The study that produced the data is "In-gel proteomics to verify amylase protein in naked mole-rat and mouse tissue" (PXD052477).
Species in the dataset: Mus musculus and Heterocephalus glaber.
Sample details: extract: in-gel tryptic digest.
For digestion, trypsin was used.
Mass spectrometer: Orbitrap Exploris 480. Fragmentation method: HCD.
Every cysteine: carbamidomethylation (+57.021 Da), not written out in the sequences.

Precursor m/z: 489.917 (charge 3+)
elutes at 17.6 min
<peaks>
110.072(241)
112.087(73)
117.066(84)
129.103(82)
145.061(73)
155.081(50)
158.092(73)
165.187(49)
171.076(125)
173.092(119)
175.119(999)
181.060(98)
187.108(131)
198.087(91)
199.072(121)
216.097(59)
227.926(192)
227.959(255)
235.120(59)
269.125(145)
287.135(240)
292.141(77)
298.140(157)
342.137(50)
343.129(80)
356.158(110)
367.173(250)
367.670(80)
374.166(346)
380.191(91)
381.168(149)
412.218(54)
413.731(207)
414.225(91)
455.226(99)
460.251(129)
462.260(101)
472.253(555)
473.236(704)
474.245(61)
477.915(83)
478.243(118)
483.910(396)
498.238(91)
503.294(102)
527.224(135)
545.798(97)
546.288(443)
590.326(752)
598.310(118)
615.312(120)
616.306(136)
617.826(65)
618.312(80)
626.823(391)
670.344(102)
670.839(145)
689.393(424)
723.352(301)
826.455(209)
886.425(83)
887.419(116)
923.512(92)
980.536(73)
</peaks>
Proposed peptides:
- QSGSQGPHVSSQLR, 99%
Mods: none; Molecular formula: C59H98N22O22; Monoisotopic mass: 1466.7226 Da; Explained intensity: 56%; Bonds covered: 10 of 13; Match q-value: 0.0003; Observed mass: 1466.729 Da; Order not fixed by the main ion series: S4-Q5, S11-L13
Peak assignments:
* 175.119 = y1 +R
* 503.294 = y4 +SQL
* 590.326 = y5 +S
* 689.393 = y6 +V
* 826.455 = y7 +H
* 413.731 = y7(2+)
* 923.512 = y8 +P
* 462.260 = y8(2+)
* 980.536 = y9 +G
* 598.310 = y11(2+) +SQ
* 626.823 = y12(2+) +G
* 670.344 = y13(2+) +S
* 216.097 = b2 +QS
* 158.092 = y1-17
* 545.798 = y10-18(2+)
* 546.288 = y10-17(2+)
* 617.826 = y12-18(2+)
* 618.312 = y12-17(2+)
* 198.087 = b2-18
* 199.072 = b2-17
* 342.137 = b4-18
* 343.129 = b4-17
* 527.224 = b6-18
* 381.168 = b8-18(2+)
* 483.910 = prec-18(3+)
* 117.066 = int(SG-28)
* 145.061 = int(SG)
* 155.081 = int(GP)
* 187.108 = int(VS)
* 235.120 = int(PH)
* 292.141 = int(GPH)
* 110.072 = imm. H
* 112.087 = imm. R-17
* 670.839 = y13(2+) 13C